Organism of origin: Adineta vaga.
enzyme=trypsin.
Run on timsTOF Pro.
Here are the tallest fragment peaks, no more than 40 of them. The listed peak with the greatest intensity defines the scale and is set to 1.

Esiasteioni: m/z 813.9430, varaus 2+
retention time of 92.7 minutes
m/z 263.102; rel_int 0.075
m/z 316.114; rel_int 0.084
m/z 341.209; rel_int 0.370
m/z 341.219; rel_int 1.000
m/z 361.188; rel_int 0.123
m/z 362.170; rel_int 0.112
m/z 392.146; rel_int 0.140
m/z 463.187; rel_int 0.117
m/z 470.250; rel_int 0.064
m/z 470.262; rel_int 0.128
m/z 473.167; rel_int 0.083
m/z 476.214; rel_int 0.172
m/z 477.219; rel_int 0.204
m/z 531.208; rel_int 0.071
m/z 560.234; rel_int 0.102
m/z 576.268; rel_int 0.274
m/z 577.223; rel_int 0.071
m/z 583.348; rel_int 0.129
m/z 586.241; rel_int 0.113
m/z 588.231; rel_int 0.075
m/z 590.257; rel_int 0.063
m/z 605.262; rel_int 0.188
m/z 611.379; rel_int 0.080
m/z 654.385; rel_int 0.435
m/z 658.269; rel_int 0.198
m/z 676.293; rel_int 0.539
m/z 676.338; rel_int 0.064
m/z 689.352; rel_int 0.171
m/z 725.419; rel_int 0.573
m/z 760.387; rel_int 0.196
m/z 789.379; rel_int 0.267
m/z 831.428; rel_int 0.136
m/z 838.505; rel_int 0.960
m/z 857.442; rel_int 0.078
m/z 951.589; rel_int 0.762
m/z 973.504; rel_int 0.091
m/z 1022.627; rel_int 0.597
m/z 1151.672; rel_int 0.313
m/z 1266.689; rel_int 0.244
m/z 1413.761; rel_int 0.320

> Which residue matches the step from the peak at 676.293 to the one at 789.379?
Measured gap 113.086 versus residue mass 113.084: a match to leucine or isoleucine (L/I).

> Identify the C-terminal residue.
Lysine, written K.

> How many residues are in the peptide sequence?
It has 15 residues.

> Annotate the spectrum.
int FD (263.102), int DEA (316.114), y3 (341.219), b3 (361.188), int VFD (362.170), int FDE (392.146), y4 (470.262), b4 (476.214), y5 (583.348), b5-NH3 (588.231), b5 (605.262), y6 (654.385), b6 (676.293), y7 (725.419), b7 (789.379), y8 (838.505), y9 (951.589), b9 (973.504), y10 (1022.627), y11 (1151.672), y12 (1266.689), y13 (1413.761)

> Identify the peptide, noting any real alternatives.
NVFDEAILAALEPPK, secure, 99%

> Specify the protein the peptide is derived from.
Cell division control protein 42 homolog (EDS130_LOCUS6402, A0A813UTN7, Adineta ricciae), residues 167 to 181; the same sequence is also encoded elsewhere (other genes: 4).